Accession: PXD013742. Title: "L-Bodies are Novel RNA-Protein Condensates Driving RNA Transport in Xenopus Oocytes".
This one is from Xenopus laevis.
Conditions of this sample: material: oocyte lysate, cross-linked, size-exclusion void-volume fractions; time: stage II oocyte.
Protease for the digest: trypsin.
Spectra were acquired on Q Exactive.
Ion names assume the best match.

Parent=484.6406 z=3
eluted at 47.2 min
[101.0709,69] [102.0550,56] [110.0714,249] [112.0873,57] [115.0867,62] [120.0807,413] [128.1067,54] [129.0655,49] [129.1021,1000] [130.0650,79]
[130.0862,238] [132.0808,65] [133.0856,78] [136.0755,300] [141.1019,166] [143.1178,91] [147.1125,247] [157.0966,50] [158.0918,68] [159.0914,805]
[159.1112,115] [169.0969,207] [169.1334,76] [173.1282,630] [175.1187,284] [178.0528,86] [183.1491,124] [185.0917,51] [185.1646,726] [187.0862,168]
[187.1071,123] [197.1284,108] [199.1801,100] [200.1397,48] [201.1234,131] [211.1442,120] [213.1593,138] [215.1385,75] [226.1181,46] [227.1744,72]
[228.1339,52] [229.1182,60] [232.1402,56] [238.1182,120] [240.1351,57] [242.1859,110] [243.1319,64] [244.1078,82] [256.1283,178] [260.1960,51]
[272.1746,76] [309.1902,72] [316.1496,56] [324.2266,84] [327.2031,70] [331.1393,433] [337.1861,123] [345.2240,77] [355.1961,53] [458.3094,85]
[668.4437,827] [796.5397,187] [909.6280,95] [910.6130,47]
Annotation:
175.1187 y1 +R
232.1402 y2 +G
345.2240 y3 +I
458.3094 y4 +I
668.4437 y6 +PI
796.5397 y7 +K
909.6280 y8 +I
213.1593 b2 +LV
158.0918 y1-NH3
185.1646 a2
324.2266 int PII
331.1393 int SGW
112.0873 imm R-NH3
159.0914 imm W
Putative peptide: LVSGWIKPIIIGR [confident, 99%]
PTMs: none; Molecular formula: C70H118N18O15; Calculated monoisotopic mass: 1450.9024 Da; Bonds covered: 8 of 12; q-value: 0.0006; Source protein: Isocitrate dehydrogenase [NADP] (idh1.L, Q640H5); Location: 120-132; Taxon: Xenopus laevis